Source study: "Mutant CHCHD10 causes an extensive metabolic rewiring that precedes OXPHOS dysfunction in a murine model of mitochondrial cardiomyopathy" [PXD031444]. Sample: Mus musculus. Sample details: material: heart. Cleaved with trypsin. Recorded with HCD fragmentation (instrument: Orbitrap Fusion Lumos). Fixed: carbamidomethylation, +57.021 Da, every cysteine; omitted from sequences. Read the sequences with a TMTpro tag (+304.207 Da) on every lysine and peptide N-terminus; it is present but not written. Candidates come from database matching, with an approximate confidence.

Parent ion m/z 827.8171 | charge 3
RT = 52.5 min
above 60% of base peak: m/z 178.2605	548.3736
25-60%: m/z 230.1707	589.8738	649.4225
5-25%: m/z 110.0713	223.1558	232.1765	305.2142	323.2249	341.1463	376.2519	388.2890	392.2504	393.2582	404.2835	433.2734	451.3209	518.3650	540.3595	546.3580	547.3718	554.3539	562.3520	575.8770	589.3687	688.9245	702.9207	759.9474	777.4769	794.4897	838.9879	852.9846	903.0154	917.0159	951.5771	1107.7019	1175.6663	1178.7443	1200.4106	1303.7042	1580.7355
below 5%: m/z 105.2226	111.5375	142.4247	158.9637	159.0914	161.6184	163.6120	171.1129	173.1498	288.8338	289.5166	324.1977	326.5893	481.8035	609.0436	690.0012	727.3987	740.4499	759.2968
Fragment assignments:
451.3209 → y1 +K
548.3736 → y2 +P
649.4225 → y3 +T
777.4769 → y4 +Q
1303.7042 → y8
376.2519 → b1 +A
433.2734 → b2 +G
546.3580 → b3 +L
1107.7019 → b5 +KE
554.3539 → b5^2
1178.7443 → b6 +A
589.8738 → b6^2
702.9207 → b8^2 +PE
759.9474 → b9^2 +N
852.9846 → b10^2 +W
917.0159 → b11^2 +Q
518.3650 → a3
171.1129 → int(GL)
341.1463 → int(PEN)
562.3520 → int(KE)
159.0914 → immonium W
305.2142 → tag ion
Candidates, best first:
1. AGLKEAPENWQTPK, 0.99
Formula: C94[13C]21H184N22[15N]6O31
Calculated mass: 2480.4209 Da
Error: +3.5 ppm
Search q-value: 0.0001
Protein: Small ribosomal subunit protein mS38 (Aurkaip1, Q9DCJ7)
Taxon: Mus musculus
Measured neutral mass: 2480.429 Da
Residues the ladder does not order: K4-E5, P7-E8